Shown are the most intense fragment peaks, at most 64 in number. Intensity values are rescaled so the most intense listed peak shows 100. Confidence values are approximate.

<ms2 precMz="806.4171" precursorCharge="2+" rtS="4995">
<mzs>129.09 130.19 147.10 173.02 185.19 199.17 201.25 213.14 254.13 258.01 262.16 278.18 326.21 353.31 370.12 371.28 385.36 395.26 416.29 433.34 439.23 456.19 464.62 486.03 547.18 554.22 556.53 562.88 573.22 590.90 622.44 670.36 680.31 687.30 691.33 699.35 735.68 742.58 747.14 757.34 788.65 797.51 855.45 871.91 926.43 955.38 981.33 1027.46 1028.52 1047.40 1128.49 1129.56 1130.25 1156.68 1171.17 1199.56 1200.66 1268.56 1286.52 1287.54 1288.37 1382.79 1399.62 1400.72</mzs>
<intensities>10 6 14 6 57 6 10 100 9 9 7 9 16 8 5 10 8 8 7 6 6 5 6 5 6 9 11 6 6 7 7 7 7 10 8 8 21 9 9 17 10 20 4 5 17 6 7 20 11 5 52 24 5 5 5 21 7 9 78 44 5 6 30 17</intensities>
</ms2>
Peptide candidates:
1) VLISATTENT[+27.9949]YLMK | 85%
Molecular formula: C71H118N16O24S; Precursor mass error: -1.8 ppm; Matched intensity: 65%; Bonds covered: 10 of 13; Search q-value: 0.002; Precursor neutral mass: 1610.820 Da
Peak labels:
ion	m/z
y1	147.10
y2	278.18
y4	554.22
y7	926.43
y8	1027.46
y9	1128.49
y10	1199.56
y11	1286.52
y12	1399.62
y13++	757.34
b2	213.14
b3	326.21
y1-H2O	129.09
y11-H2O	1268.56
y12-H2O++	691.33
b4-H2O	395.26
a2	185.19
a4	385.36
y8 iso1	1028.52
y9 iso1	1129.56
y10 iso1	1200.66
y11 iso1	1287.54
y12 iso1	1400.72

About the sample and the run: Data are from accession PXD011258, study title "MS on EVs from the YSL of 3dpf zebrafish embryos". Origin (species): Danio rerio. Experimental condition: material: extracellular vesicles. Cleaved with trypsin. Instrument used: LTQ Orbitrap. Fragmentation used: HCD. Low-resolution MS/MS; allow 0.5 m/z on fragment masses.